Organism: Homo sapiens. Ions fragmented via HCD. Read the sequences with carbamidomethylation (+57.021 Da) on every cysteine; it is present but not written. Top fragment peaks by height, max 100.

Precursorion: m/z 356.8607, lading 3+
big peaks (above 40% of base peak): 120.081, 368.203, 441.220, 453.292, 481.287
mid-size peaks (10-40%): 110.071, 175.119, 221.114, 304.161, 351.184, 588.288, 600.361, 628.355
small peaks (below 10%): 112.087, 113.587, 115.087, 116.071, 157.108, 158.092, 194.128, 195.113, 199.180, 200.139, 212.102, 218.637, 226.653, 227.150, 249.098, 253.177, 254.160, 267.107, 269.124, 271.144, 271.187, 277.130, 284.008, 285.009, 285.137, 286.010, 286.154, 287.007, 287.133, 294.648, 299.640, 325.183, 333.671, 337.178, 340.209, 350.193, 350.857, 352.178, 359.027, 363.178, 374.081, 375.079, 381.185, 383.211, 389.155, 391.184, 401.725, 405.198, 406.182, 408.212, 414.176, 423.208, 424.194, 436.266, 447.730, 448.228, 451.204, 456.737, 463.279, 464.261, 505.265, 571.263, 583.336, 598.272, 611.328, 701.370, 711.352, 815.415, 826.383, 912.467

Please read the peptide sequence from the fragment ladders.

Precursor m/z 356.8607 at 3+ works out to 1067.560 Da neutral mass.

From the C-terminus, the y series, with water plus one proton (19.018) as its origin:
y1 175.119: +156.101 = R
y2 304.161: +129.042 = E
y3 441.220: +137.059 = H
y4 588.288: +147.068 = F
y5 701.370: +113.082 = L/I
y6 815.415: +114.045 = N
y7 912.467: +97.052 = P
The gap from the last y ion to the whole peptide (MH+) is 156.10, which corresponds to R

b-ion ladder, read starting at the N-terminus, from a single proton (1.007):
b2 254.160: +253.153 = a gap that may be P + R (this step gives no order)
b3 368.203: +114.043 = N
b4 481.287: +113.084 = L/I
b5 628.355: +147.068 = F
What remains between the final b ion and the whole peptide (MH+, less water)? 422.20 = a gap of unknown composition

Match: RPNLFHER, calculated mass 1067.562 Da. The masses do not tell L from I, so that choice is not read from the ladders.

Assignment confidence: 0.99
Fragment ions: 175.12 -> y1+ | 304.16 -> y2+ | 441.22 -> y3+ | 221.11 -> y3++ | 588.29 -> y4+ | 294.65 -> y4++ | 701.37 -> y5+ | 815.42 -> y6+ | 408.21 -> y6++ | 912.47 -> y7+ | 456.74 -> y7++ | 254.16 -> b2+ | 368.20 -> b3+ | 481.29 -> b4+ | 628.36 -> b5+ | 383.21 -> b6++ | 447.73 -> b7++ | 157.11 -> y1-H2O+ | 158.09 -> y1-NH3+ | 286.15 -> y2-H2O+ | 287.13 -> y2-NH3+ | 423.21 -> y3-H2O+ | 424.19 -> y3-NH3+ | 571.26 -> y4-NH3+ | 448.23 -> y7-NH3++ | 350.19 -> b3-H2O+ | 463.28 -> b4-H2O+ | 464.26 -> b4-NH3+ | 611.33 -> b5-NH3+ | 340.21 -> a3+ | 453.29 -> a4+ | 600.36 -> a5+ | 350.86 -> p-H2O+++ | 212.10 -> internal-PN | 249.10 -> internal-HE-H2O | 267.11 -> internal-HE | 414.18 -> internal-FHE | 110.07 -> H immonium | 112.09 -> R-NH3 immonium | 120.08 -> F immonium